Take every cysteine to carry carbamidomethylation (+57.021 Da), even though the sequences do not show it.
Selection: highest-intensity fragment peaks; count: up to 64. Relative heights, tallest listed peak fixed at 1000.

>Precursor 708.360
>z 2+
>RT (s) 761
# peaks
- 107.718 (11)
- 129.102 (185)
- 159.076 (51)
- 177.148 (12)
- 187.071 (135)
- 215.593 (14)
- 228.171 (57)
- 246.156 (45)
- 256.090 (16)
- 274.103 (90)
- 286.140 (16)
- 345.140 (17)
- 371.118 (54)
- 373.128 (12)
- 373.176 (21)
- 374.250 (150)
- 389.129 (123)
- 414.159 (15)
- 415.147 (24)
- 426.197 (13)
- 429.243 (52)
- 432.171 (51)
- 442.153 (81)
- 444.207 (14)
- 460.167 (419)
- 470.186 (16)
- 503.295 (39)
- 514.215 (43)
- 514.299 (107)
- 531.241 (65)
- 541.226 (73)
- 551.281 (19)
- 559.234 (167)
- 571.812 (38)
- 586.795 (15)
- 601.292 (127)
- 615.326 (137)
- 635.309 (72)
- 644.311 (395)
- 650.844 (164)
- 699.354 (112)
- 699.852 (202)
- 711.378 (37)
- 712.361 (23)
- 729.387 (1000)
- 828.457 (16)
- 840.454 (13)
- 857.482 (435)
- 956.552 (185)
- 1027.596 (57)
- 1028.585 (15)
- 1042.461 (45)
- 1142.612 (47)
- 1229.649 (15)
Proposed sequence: DASDAVKPEEARK
Confidence: firm, 99%
Modified residues: none
Molecular formula: C58H98N18O23
Calculated mass: 1414.7052 Da
Residues whose order the peaks leave open: P8-E9, A11-R12
Fragment ions: 129.102 [y1-H2O] | 159.076 [a2] | 187.071 [b2] | 228.171 [int. VK] | 256.090 [b3-H2O] | 274.103 [b3] | 286.140 [int. DAV] | 345.140 [int. ASDA] | 371.118 [b4-H2O] | 374.250 [y3] | 389.129 [b4] | 429.243 [y7++] | 432.171 [a5] | 442.153 [b5-H2O] | 460.167 [b5] | 503.295 [y4] | 514.299 [y9++] | 531.241 [a6] | 541.226 [b6-H2O] | 559.234 [b6] | 571.812 [y10++] | 615.326 [y11++] | 635.309 [b12++] | 650.844 [y12++] | 699.354 [precursor-H2O++] | 699.852 [precursor-NH3++] | 711.378 [y6-H2O] | 712.361 [y6-NH3] | 729.387 [y6] | 840.454 [y7-NH3] | 857.482 [y7] | 956.552 [y8] | 1027.596 [y9] | 1042.461 [b10] | 1142.612 [y10] | 1229.649 [y11]

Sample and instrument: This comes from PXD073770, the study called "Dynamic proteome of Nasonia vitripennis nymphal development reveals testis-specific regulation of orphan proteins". Derived from Nasonia vitripennis. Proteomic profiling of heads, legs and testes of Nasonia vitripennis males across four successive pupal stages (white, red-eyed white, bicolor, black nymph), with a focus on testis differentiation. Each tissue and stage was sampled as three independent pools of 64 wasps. The sample was digested using trypsin. Instrument of acquisition: Q Exactive HF.